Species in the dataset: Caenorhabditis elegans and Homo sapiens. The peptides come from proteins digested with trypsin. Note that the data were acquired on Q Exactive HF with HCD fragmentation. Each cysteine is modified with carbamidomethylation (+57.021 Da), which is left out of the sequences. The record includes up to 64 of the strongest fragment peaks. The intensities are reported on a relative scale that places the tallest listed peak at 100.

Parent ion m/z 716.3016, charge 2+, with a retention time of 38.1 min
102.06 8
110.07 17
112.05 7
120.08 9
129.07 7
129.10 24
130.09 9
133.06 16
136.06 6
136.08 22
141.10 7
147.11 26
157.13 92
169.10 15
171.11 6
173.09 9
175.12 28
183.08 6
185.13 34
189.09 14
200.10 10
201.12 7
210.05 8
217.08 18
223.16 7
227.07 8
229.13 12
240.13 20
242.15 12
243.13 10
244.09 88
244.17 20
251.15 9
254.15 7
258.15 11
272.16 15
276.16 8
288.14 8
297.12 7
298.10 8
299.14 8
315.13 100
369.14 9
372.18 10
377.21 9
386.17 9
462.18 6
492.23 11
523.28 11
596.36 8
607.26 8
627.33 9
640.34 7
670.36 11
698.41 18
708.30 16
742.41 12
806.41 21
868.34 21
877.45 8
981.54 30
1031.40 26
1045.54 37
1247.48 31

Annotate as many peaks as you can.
{"a2": 157.13, "b2": 185.13, "y10": 1247.48, "y8": 1031.40, "y1": 147.11, "y1-H2O": 129.10, "imm(Y)": 136.08, "y7": 868.34, "a3": 244.17, "y6": 708.30, "b3": 272.16, "y2-H2O": 258.15, "y4": 492.23, "y1-NH3": 130.09, "y3": 377.21, "y2": 276.16, "imm(E)": 102.06, "y5": 607.26, "b3-H2O": 254.15}

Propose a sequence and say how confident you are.
  AISEYCTDDTEK (99%)